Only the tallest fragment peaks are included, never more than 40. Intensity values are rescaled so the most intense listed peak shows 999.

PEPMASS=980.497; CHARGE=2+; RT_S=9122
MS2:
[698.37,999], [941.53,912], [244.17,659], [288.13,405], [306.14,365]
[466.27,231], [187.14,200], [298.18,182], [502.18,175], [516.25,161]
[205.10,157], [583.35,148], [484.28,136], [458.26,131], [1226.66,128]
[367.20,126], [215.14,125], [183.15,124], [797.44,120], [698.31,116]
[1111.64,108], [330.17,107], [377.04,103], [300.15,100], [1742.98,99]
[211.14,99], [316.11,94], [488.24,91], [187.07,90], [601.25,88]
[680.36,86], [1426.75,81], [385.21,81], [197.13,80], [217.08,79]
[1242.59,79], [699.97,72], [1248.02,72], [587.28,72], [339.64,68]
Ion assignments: y2 +PK 244.17 | y4 +VD 458.26 | y9 941.53 | y11 +AV 1111.64 | y12 +D 1226.66 | b2 +GF 205.10 | b3 +T 306.14 | b3-H2O 288.13 | b5-H2O 516.25 | b6-H2O 587.28 | internal PL-CO 183.15 | internal DA 187.07 | internal TI-CO 187.14 | internal VP 197.13 | internal PL 211.14 | internal TI 215.14 | internal PLS 298.18 | internal IDA 300.15 | internal DAE 316.11 | internal TID 330.17 | internal PLSS 385.21 | internal PLSSV 484.28 | internal PLSSVV 583.35
Top hit: GFTIDAEDAVPLSSVVDPK, 90%
Modifications: none
Formula: C87H138N20O31
Bonds covered: 7 of 18
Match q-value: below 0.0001
Protein's organism: Chlorobaculum tepidum
Precursor neutral mass: 1958.979 Da

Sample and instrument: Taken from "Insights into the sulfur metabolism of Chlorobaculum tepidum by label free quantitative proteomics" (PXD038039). Material from Chlorobaculum tepidum TLS was analysed. Sample conditions: material: whole cell lysate; time: 20 hours post incubation. enzyme=trypsin. Fragmentation was done with HCD.